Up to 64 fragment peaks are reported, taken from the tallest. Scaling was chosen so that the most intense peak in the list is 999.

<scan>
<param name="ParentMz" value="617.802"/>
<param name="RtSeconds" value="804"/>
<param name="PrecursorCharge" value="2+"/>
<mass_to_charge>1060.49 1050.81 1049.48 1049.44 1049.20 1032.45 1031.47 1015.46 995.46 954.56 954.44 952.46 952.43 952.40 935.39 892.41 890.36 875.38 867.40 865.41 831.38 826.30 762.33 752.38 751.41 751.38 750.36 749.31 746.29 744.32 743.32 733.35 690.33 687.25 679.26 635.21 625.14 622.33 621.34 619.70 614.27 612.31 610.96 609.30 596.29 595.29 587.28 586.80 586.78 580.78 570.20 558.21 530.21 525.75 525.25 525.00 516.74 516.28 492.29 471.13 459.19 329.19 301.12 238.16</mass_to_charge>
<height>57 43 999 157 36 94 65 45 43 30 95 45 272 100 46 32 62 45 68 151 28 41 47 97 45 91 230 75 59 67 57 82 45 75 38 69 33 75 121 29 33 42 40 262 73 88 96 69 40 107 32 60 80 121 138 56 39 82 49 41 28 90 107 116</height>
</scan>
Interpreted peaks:
| m/z | ion |
|---|---|
| 492.29 | y4 |
| 621.34 | y5 +E |
| 865.41 | y7 +DE |
| 952.43 | y8 +S |
| 1049.48 | y9 +P |
| 525.25 | y9 2+ |
| 614.27 | b5 |
| 743.32 | b6 +E |
| 1060.49 | b9 +FAV |
| 733.35 | y6-NH3 |
| 1031.47 | y9-H2O |
| 1032.45 | y9-NH3 |
| 609.30 | precursor-NH3 2+ |
Best candidate: [+57.0215]-KPSDEEFAVR
ID confidence: 0.60
Next best: K[+57.0215]PSDEEFAVR (0.30)
Localization is not certain.
Protein: Rho guanine nucleotide exchange factor 7 (Arhgef7, O55043)
Location: 514-523
Neutral mass: 1233.589 Da

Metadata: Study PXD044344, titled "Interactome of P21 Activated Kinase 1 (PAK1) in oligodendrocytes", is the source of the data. Species of origin: Rattus norvegicus. The peptides come from proteins digested with trypsin. Run on timsTOF Pro.